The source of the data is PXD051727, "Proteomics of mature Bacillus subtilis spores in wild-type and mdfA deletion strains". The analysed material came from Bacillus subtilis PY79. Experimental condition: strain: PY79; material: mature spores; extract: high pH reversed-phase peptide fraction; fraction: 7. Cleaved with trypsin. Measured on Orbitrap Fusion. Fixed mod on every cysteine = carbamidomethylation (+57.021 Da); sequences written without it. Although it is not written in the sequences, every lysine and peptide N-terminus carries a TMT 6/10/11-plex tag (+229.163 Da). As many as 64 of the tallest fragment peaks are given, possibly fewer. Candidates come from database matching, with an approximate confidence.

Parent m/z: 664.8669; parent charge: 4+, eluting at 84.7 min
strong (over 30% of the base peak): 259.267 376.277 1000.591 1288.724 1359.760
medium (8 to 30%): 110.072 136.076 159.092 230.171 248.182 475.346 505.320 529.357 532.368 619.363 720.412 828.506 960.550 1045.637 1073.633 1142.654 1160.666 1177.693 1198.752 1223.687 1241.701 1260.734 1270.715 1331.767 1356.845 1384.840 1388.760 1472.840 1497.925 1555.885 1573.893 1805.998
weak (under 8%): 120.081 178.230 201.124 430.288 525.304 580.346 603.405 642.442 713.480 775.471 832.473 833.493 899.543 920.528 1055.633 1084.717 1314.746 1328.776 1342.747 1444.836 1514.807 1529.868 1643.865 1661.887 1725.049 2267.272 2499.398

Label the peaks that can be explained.
1359.760 (b11), 1288.724 (b10), 376.277 (y1), 1555.885 (b13-18), 1073.633 (b8), 230.171 (intact tag), 720.412 (y4), 1160.666 (b9), 1270.715 (b10-18), 1260.734 (a10), 1472.840 (b12), 1142.654 (b9-18), 619.363 (y3), 960.550 (b7), 1331.767 (a11), 136.076 (Imm-Y), 505.320 (y2), 1573.893 (b13), 1045.637 (a8), 120.081 (Imm-F), 920.528 (y6), 833.493 (y5), 1342.747 (b11-17), 775.471 (b4), 201.124 (LS internal)

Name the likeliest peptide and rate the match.
1. RFLEGAGLSQAITYSLTNEK [90%]

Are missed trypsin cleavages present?
Count: 1. Location: after R1.

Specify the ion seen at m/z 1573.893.
m/z 1573.893 is labelled b13, which refers to the first 13 residues (RFLEGAGLSQAIT), charge 1+.

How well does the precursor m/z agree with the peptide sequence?
The calculated m/z is 664.8732, so the error is -9.5 ppm.